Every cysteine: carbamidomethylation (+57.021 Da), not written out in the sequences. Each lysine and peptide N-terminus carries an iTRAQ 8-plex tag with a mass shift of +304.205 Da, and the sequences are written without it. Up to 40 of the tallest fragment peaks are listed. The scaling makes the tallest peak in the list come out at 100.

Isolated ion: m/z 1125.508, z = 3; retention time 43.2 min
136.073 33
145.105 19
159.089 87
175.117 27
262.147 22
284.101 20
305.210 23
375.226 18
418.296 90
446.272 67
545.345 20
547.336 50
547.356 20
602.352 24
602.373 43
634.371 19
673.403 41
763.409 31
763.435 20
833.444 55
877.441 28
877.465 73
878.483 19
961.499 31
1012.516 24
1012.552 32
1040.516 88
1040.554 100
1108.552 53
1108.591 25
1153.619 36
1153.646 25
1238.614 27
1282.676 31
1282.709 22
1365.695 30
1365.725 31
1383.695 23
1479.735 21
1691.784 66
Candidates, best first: {"IESEGGYIETWNPNNQEFECAGVALSR": "low, 50%", "LESEGGYIETWNPNNQEFECAGVALSR": "low, 50%"}
The sequence fits with Ile and with Leu.
Neutral mass: 3373.502 Da
What each peak is (best match):
418.296 b1
1040.516 b7
159.089 imm. W
877.465 b6
446.272 y4
1691.784 y15
833.444 y8
547.336 b2
673.403 y7
1153.619 b8
136.073 imm. Y
763.409 b4
1365.695 b10-H2O
175.117 y1
602.352 y6
305.210 tag ion
1383.695 b10
262.147 y2
545.345 y5
634.371 b3

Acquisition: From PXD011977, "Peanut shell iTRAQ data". The origin of the sample is Arachis hypogaea. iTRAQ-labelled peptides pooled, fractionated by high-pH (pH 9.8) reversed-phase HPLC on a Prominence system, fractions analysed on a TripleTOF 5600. Sample details: run type: fraction series; material: shell; extract: high-pH reversed-phase peptide fraction; itraq channels: mixed treatment conditions. For digestion, trypsin was used. Tandem mass spectra were obtained on TripleTOF 5600.